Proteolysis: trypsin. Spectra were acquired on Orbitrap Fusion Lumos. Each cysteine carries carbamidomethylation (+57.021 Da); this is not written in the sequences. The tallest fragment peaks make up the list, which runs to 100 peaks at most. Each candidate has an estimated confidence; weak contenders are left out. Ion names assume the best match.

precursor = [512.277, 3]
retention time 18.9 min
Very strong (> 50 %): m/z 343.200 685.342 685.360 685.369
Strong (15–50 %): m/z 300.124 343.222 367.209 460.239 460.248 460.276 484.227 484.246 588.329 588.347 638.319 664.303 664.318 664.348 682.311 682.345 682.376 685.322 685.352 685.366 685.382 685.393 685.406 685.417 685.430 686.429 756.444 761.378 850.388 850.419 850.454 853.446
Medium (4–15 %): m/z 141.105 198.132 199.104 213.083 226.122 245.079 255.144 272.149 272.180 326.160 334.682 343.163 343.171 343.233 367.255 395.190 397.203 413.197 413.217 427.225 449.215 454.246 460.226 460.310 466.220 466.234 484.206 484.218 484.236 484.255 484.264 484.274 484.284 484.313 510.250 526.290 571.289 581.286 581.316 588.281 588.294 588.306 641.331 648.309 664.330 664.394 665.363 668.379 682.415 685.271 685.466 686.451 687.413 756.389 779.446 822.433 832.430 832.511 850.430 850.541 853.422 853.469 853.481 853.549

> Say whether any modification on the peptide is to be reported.
No, nothing to report.

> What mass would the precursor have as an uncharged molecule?
A neutral mass of 1533.809 Da follows from (m/z − 1.00728) × 3.

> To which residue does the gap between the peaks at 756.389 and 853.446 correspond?
Delta = 97.057; match: proline (P) (residue mass 97.053).

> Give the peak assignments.
- y6, 685.360
- b7, 682.345
- y4, 460.248
- y8, 853.446
- b8-H2O, 761.378
- b3, 300.124
- y6++, 343.171
- b4, 413.197
- y2-NH3, 255.144
- b5, 484.236
- b9-H2O, 832.430
- y5, 588.306
- y8++, 427.225
- y7, 756.389
- y5-NH3, 571.289
- internal PDLA, 397.203
- b6, 581.286
- b7-H2O, 664.330
- y6-NH3++, 334.682
- y2, 272.180
- b5-H2O, 466.234
- y10++, 526.290
- a9, 822.433
- b4-H2O, 395.190
- b9, 850.430

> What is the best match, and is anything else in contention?
1. SPDLAPTPAPQSTPR | 0.99